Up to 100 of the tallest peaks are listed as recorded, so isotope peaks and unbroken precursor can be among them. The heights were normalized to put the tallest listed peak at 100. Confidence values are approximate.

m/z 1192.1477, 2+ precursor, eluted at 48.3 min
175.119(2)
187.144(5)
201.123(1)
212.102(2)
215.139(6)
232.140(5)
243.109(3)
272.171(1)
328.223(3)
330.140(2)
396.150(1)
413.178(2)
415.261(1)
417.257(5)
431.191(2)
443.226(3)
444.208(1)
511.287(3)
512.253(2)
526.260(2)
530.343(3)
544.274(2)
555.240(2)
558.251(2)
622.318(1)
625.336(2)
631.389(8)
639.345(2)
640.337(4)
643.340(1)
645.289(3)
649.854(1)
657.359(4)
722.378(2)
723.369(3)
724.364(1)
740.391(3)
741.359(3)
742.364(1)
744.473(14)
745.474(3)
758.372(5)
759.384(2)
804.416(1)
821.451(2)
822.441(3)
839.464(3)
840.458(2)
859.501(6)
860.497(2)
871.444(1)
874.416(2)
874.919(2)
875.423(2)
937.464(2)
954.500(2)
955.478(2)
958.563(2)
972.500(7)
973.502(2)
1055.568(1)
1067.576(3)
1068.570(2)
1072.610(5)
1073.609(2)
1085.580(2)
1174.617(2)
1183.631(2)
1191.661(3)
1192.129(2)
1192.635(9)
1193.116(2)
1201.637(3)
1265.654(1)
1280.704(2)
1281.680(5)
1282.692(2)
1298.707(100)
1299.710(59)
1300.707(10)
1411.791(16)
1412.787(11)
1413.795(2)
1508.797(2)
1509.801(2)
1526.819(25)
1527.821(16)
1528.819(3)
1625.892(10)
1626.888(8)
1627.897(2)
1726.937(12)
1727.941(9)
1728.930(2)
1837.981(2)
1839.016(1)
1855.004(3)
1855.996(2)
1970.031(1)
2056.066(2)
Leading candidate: TILSNQTVDIPENVDITLK[Carbamidomethyl]GR
Chance of being right: 90%
Mods: carbamidomethylation on K19
Formula: C102H175N29O36
Precursor error: +2.3 ppm
Explained intensity: 84%
Bond coverage: 17 of 20
Neutral mass: 2382.281 Da
Order taken from the database: T1-I2, S4-N5, P11-E12
Fragment assignments:
175.119 y1
187.144 a2
201.123 int. LS
215.139 b2
232.140 y2
243.109 int. NQ
328.223 b3
330.140 int. SNQ
417.257 y3
431.191 int. SNQT
443.226 int. LSNQ
444.208 int. QTVD
511.287 b5-H2O
530.343 y4
555.240 int. PENVD
631.389 y5
639.345 b6-H2O
640.337 b6-NH3
649.854 y11(2+)
657.359 b6
740.391 b7-H2O
744.473 y6
745.474 y6 13C
839.464 b8-H2O
859.501 y7
860.497 y7 13C
955.478 b9-NH3
958.563 y8
972.500 b9
973.502 b9 13C
1067.576 b10-H2O
1068.570 b10-H2O 13C
1072.610 y9
1073.609 y9 13C
1085.580 b10
1183.631 parent-NH3(2+)
1280.704 y11-H2O
1281.680 y11-NH3
1282.692 y11-NH3 13C
1298.707 y11
1299.710 y11 13C
1300.707 y11 13C2
1411.791 y12
1412.787 y12 13C
1413.795 y12 13C2
1508.797 y13-H2O
1509.801 y13-H2O 13C
1526.819 y13
1527.821 y13 13C
1528.819 y13 13C2
1625.892 y14
1626.888 y14 13C
1627.897 y14 13C2
1726.937 y15
1727.941 y15 13C
1728.930 y15 13C2
1837.981 y16-NH3
1855.004 y16
1855.996 y16 13C
2056.066 y18

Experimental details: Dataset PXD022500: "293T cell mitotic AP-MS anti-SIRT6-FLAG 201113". Biological source: Homo sapiens. Paclitaxel-arrested 293T cells lysed, anti-FLAG immunoprecipitation, SDS-PAGE, in-gel tryptic digestion; nano-LC C18 120 min gradient, Q Exactive HF-X DDA, ion trap CID MS/MS; Sequest HT/Proteome Discoverer and SAINT scoring. Experimental condition: strain: HEK293T; material: cells; treatment: paclitaxel (mitotic arrest); time: mitosis; medium: DMEM with 10% fetal bovine serum; extract: anti-FLAG immunoprecipitation, in-gel digest. The enzyme used for digestion was trypsin. Note that fragmentation was by HCD.